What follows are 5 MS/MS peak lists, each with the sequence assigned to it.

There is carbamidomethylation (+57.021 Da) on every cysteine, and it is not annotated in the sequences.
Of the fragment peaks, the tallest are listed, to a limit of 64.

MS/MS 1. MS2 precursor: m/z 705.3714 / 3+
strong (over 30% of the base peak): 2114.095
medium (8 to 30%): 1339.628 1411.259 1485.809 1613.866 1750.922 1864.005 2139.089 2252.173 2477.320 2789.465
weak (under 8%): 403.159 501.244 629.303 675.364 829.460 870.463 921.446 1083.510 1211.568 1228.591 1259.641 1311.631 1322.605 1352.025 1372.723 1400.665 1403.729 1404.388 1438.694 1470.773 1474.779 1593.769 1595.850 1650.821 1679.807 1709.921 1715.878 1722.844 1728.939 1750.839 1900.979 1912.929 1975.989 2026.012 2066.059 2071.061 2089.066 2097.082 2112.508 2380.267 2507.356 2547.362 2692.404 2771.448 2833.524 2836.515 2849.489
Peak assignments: 1259.64 (y10), 1372.72 (y11 +L), 1485.81 (y12 +I), 1613.87 (y13 +Q), 1750.92 (y14 +H), 1864.01 (y15 +L), 501.24 (b4), 629.30 (b5 +Q), 1595.85 (y13-18), 2114.10 (precursor)
Candidate: SYLHQILQGIVFCHSRR
P(correct): 90%
Precursor error: -3.8 ppm
Explained intensity: 52%
Observed mass: 2113.092 Da
Residues whose order the peaks leave open: S1-Y2, Q8-R17

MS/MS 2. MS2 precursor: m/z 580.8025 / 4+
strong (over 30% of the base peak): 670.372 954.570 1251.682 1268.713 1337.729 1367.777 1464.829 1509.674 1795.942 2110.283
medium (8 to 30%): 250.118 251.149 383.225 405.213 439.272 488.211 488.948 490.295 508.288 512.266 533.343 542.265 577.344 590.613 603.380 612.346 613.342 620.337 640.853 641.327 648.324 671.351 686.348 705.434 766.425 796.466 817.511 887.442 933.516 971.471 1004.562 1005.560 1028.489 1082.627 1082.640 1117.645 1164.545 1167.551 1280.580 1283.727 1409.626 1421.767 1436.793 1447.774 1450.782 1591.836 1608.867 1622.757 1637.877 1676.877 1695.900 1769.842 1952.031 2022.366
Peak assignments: 508.29 (y4), 671.35 (y5 +Y), 971.47 (y7 +HY), 1028.49 (y8 +G), 1509.67 (y12), 1622.76 (y13 +I), 1769.84 (y14 +F), 590.61 (y14^3), 533.34 (b5-18)
Candidate: QPVLIFITENHGHYYAYVR
P(correct): 90%
Precursor error: +0.4 ppm
Explained intensity: 13%
Observed mass: 2319.181 Da
Residues whose order the peaks leave open: Q1-I5, T8-H11, H13-Y14, A16-R19

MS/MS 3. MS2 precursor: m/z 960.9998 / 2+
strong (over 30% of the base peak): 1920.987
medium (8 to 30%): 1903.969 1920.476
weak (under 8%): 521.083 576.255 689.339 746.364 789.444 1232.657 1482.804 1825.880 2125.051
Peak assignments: 789.44 (y9), 1232.66 (y13), 1482.80 (y15 +HL), 576.26 (b4), 689.34 (b5 +L), 746.36 (b6 +G), 1920.99 (precursor)
Candidate: QFYHLGWVTGTGGGISLK
P(correct): 90%
Precursor error: -2.3 ppm
Explained intensity: 65%
Observed mass: 1919.985 Da
Residues whose order the peaks leave open: Q1-Y3, W7-T9, G10-K18

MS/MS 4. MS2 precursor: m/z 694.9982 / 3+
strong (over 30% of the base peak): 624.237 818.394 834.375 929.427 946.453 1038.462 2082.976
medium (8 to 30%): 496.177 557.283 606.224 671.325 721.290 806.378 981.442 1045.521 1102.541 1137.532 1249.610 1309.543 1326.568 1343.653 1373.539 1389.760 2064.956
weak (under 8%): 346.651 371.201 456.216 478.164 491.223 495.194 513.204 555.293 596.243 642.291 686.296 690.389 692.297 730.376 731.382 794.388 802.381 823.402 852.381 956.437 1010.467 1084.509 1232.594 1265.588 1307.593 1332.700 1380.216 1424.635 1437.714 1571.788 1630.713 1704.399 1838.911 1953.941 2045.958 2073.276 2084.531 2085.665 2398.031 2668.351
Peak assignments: 371.20 (y3 +HSK), 557.28 (y4 +W), 671.33 (y5 +N), 818.39 (y6 +F), 946.45 (y7 +Q), 1045.52 (y8 +V), 1102.54 (y9 +G), 1249.61 (y10 +F), 730.38 (y12^2 +PL), 1838.91 (y15 +HNQ), 1953.94 (y16 +D), 496.18 (b4), 624.24 (b5 +Q), 721.29 (b6 +P), 834.38 (b7 +L), 981.44 (b8 +F), 491.22 (b8^2), 1038.46 (b9 +G), 1137.53 (b10 +V), 1265.59 (b11 +Q), 929.43 (y7-17), 1232.59 (y10-17), 478.16 (b4-18), 606.22 (b5-18), 596.24 (a5), 806.38 (a7), 1010.47 (a9), 2082.98 (precursor), 495.19 (DHNQ internal)
Candidate: EDHNQPLFGVQFNWHSK
P(correct): 99%
Precursor error: +1.0 ppm
Explained intensity: 75%
Observed mass: 2081.973 Da
Residues whose order the peaks leave open: H3-N4, H15-K17

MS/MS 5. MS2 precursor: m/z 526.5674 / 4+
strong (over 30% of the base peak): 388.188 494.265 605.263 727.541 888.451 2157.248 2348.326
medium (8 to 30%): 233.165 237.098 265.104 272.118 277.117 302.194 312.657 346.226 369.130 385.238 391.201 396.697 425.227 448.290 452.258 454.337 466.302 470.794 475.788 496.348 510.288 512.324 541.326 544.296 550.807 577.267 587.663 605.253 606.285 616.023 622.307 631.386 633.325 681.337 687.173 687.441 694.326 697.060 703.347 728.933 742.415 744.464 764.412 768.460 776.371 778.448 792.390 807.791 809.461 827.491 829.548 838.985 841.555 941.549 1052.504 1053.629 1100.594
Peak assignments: 727.54 (y6), 369.13 (b3 +CHA), 605.26 (b5 +VH), 388.19 (b7^2 +VA), 888.45 (b8 +L), 494.27 (b9^2 +V), 1100.59 (b10 +L), 550.81 (b10^2), 809.46 (b14^2), 577.27 (a5)
Candidate: CHAVHVALVLFELKLLLK
P(correct): 90%
Precursor error: -1.6 ppm
Explained intensity: 25%
Observed mass: 2102.240 Da
Residues whose order the peaks leave open: C1-A3, V4-H5, V6-A7, F11-E12, L13-K14, L15-K18

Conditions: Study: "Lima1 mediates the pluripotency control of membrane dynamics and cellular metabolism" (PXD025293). Species: Mus musculus. Cleavage enzyme: trypsin. Acquisition instrument: timsTOF Pro. Processing: isotope clusters collapsed and converted to charge 1; other peaks left as measured.